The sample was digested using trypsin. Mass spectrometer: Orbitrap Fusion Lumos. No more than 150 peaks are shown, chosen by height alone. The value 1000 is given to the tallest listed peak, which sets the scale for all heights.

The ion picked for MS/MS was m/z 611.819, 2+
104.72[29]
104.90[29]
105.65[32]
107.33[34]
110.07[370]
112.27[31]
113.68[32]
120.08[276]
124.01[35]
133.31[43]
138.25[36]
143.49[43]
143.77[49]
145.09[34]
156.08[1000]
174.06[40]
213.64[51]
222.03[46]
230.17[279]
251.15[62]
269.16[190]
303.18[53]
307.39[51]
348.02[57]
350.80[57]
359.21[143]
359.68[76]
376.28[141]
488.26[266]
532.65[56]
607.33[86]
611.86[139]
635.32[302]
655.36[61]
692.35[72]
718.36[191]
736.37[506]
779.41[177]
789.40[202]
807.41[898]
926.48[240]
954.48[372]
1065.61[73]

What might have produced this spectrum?
(+229.16)-EEFTAFLH 99%

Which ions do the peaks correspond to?
mz,ion
156.08,y1+
269.16,y2+
359.21,b1+
488.26,b2+
635.32,b3+
736.37,b4+
807.41,b5+
954.48,b6+
251.15,y2-H2O+
718.36,b4-H2O+
789.40,b5-H2O+
607.33,a3+
779.41,a5+
926.48,a6+
110.07,immonium H
120.08,immonium F
230.17,tag ion

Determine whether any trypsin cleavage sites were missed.
Zero missed sites.

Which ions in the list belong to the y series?
y1 and y2.

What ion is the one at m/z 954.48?
m/z 954.48 is assigned as b6+, that is, the first 6 residues (EEFTAF), charge 1+.